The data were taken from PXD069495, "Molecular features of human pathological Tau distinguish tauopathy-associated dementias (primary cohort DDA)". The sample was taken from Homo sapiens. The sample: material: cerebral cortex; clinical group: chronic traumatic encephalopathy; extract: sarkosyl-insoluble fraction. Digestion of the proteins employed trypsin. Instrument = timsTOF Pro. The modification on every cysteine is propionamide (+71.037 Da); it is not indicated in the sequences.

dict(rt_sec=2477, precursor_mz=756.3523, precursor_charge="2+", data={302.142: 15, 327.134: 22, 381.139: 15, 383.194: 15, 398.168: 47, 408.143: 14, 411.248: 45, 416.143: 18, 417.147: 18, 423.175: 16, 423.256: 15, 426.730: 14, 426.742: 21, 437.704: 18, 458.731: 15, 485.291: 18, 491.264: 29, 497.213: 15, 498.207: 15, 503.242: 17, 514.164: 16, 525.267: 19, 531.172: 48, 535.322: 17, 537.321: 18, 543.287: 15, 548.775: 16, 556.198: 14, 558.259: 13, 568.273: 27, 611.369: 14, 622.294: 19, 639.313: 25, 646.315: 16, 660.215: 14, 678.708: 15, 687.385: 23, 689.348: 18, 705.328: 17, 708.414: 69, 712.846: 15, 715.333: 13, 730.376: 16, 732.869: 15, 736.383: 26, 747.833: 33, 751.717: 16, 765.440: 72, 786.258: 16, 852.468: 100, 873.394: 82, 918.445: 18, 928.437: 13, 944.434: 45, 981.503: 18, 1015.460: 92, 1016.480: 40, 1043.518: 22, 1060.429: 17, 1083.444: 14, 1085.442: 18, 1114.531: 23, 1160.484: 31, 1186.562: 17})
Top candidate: NPDAVAAPYCYTR (prob. 90%)
PTMs: only the fixed ones; Elemental formula: C66H98N18O21S; Calculated monoisotopic mass: 1510.6875 Da; Precursor mass error: +1.7 ppm; Matched intensity: 30%; Protein: Apolipoprotein(a) (LPA, P08519); Precursor neutral mass: 1510.690 Da; Order not shown by the fragments: N1-D3, P8-R13
Ions assigned:
873.394: y6
944.434: y7
1015.460: y8
1114.531: y9
327.134: b3
398.168: b4
568.273: b6
639.313: b7
548.775: y9-H2O++
381.139: b4-NH3
622.294: b7-NH3
747.833: prec-NH3++
383.194: int. PDAV
525.267: int. PDAVAA